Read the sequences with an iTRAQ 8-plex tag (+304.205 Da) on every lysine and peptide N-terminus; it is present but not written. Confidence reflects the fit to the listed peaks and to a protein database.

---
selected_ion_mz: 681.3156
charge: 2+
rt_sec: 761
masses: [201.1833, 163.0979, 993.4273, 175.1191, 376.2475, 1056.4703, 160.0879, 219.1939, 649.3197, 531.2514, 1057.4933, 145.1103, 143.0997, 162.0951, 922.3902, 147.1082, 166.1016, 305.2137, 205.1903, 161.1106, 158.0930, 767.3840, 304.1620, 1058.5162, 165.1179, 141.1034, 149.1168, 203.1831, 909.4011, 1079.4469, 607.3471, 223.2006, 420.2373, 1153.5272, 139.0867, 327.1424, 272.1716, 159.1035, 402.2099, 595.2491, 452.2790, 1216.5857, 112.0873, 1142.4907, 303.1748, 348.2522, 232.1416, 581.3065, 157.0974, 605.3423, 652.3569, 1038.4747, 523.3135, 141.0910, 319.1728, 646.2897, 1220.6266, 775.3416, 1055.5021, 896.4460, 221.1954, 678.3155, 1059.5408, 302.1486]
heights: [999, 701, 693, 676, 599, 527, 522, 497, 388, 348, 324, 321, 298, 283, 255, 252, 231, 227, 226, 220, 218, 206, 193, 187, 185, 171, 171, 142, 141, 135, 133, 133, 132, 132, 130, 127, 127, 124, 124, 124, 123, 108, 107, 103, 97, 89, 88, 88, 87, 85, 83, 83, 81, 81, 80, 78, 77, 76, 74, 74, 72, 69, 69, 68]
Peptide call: AFEDEM[Oxidation]SGR 0.99
Modified residues: oxidation on M6
Theoretical neutral mass: 1360.6236 Da
Precursor error: -5.1 ppm
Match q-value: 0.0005
Protein: Spectrin beta chain (A0A3Q1EEU2)
Taxon: Acanthochromis polyacanthus
Precursor neutral mass: 1360.617 Da
Stretches of unproven order: none
Peak identities:
175.1191 y1
376.2475 b1
649.3197 parent-CH4SO 2+
531.2514 y5-CH4SO
922.3902 y8-CH4SO
305.2137 tag ion
158.0930 y1-NH3
767.3840 b4
402.2099 y4-CH4SO
595.2491 y5
112.0873 Imm-R-NH3
348.2522 a1
232.1416 y2
652.3569 b3
523.3135 b2
319.1728 y3
896.4460 b5
302.1486 y3-NH3

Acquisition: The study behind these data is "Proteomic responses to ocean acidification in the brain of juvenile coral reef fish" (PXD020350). Sample species: Acanthochromis polyacanthus. Recorded for this sample: material: whole brain; time: juvenile, 5 weeks old; extract: protein, tryptic peptides, SCX fractionated; mixed channels: control and elevated CO2 (short-term, long-term, inter-generational) for sensitive and tolerant parental phenotypes. Digestion protease: trypsin. Instrument = Q Exactive HF.